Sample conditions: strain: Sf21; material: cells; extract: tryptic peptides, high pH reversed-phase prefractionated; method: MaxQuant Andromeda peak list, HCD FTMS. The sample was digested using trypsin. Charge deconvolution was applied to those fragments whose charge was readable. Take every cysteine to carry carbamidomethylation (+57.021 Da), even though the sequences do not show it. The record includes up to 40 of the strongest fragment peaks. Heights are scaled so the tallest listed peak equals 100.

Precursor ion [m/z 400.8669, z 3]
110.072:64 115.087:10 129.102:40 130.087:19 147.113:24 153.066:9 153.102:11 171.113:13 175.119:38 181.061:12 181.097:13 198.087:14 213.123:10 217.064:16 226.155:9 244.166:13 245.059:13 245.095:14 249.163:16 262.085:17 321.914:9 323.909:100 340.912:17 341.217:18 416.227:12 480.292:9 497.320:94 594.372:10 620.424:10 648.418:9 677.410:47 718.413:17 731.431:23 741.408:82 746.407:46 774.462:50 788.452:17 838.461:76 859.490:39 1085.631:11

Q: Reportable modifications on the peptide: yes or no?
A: Yes, the peptide is modified: oxidation on M1 and oxidation on M6.

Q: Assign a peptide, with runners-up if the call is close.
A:
1) M(+15.99)NTPPM(+15.99)PPKR, probability 99%

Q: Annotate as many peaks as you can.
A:
y1 175.119
y4 497.320
y4++ 249.163
y6 741.408
y7 838.461
b2 262.085
y4-NH3 480.292
y6-CH4SO 677.410
y7-CH4SO 774.462
b2-CH4SO 198.087
b2-NH3 245.059

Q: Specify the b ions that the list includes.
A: b2.

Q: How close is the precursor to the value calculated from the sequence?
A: With a calculated m/z of 400.8670, the error comes to -0.2 ppm.

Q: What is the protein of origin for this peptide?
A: CCR4-NOT transcription complex subunit 1 (LOC118264049, A0A9R0EGU2, Spodoptera frugiperda), residues 1934 to 1943; number of other genes with the same peptide: 1.